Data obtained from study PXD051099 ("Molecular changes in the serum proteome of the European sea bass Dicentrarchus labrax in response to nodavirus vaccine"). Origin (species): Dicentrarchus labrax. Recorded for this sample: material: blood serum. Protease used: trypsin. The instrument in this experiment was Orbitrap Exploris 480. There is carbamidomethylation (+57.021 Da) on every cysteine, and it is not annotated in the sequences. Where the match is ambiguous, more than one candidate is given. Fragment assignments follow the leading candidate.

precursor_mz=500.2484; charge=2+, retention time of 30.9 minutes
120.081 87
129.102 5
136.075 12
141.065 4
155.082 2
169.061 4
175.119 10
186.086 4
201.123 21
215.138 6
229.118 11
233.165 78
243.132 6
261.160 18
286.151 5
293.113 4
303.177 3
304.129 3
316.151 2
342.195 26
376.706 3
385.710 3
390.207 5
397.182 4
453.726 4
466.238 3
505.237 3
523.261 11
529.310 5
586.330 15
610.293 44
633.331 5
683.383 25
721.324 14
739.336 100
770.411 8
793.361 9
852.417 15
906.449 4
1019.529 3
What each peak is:
y6 739.336
Imm-F 120.081
a2 233.165
y5 610.293
b2 261.160
y7 852.417
y6-H2O 721.324
Imm-Y 136.075
y4 523.261
y1 175.119
int(LE) 243.132
int(LE-CO) 215.138
y2-NH3 286.151
y3 466.238
y2 303.177
Best candidate: FLESGYQR
Assignment confidence: confident
Mass error: +0.1 ppm
Explained intensity: 69%
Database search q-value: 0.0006
Protein: Alpha-2-macroglobulin (LOC127362918, A0A8P4G962)
Protein's organism: Dicentrarchus labrax
Precursor neutral mass: 998.482 Da
Order not fixed by the main ion series: none
Probable co-eluting peptide: ANYELLCKDNTR, charge 3, m/z 499.58; its peaks: b2 186.086, y3 390.207, y4 505.237, y5 633.331, y6 793.361, y7 906.449, y8 1019.529